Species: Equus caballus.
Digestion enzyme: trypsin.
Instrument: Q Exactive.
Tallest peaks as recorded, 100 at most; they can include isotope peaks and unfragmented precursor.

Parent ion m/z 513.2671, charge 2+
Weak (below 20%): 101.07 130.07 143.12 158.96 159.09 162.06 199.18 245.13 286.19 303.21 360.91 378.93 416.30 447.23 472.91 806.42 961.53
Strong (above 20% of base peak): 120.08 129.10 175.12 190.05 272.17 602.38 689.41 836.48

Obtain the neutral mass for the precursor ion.
With 1.00728 as the proton mass, (m/z − 1.00728) × 2 = 1024.520 Da.

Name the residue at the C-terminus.
R (arginine).

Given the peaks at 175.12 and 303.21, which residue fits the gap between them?
With a residue mass of 128.09, lysine (K) matches the gap of 128.09.

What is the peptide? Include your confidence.
  [Acetyl]-M[Oxidation]FSWLKR [99%]

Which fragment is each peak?
b(1) at 190.05, F immonium at 120.08, y(1) at 175.12, y(5) at 689.41, y(6) at 836.48, y(4) at 602.38, a(1) at 162.06, y(3) at 416.30, y(2) at 303.21, W immonium at 159.09, y(2)-NH3 at 286.19

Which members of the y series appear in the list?
y1, y2, y3, y4, y5 and y6.